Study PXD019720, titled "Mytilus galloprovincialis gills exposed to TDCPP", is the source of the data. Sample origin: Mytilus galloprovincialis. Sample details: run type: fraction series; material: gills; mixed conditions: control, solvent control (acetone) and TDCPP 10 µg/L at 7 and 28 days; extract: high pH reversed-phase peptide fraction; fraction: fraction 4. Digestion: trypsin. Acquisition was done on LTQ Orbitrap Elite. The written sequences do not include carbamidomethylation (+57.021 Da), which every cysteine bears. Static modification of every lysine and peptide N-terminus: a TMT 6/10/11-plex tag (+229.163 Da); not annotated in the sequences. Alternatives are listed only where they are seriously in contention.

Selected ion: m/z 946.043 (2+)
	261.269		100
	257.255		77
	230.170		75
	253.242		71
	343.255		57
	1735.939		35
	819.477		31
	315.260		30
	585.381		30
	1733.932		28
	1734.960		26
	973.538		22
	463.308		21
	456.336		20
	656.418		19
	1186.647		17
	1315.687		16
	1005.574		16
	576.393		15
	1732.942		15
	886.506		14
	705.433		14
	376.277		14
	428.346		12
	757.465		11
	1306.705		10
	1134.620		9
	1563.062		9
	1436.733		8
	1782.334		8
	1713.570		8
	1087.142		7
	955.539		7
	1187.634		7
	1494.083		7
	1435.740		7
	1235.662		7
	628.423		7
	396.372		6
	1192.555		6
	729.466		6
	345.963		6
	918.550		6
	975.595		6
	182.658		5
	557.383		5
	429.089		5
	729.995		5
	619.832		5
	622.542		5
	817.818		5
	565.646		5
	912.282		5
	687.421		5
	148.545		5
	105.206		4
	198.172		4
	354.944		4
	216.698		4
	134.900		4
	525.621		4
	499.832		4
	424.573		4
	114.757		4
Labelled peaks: [(230.170, "whole tag"), (315.260, "a1"), (343.255, "b1"), (376.277, "y1"), (428.346, "a2"), (456.336, "b2"), (463.308, "y2"), (557.383, "a3"), (576.393, "y3"), (585.381, "b3"), (628.423, "a4"), (656.418, "b4"), (687.421, "y4-H2O"), (705.433, "y4"), (729.466, "a5"), (757.465, "b5"), (819.477, "y5"), (886.506, "b6"), (918.550, "y6"), (955.539, "b7-H2O"), (973.538, "b7"), (1005.574, "y7"), (1134.620, "y8"), (1186.647, "b9"), (1235.662, "y9"), (1306.705, "y10"), (1315.687, "b10"), (1435.740, "y11"), (1436.733, "y11 iso1")]
First choice: LIEATESVNELSK
Conf.: confident, 99%
Modified residues: only the fixed ones | Chemical formula: C77[13C]8H145N17[15N]2O28 | Explained intensity: 50% | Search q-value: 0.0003 | Protein: Dynein heavy chain, axonemal (MGAL_10B085544, A0A8B6FT09) | Position in protein: 3219-3231 | Observed mass: 1890.071 Da | Residues whose order the peaks leave open: none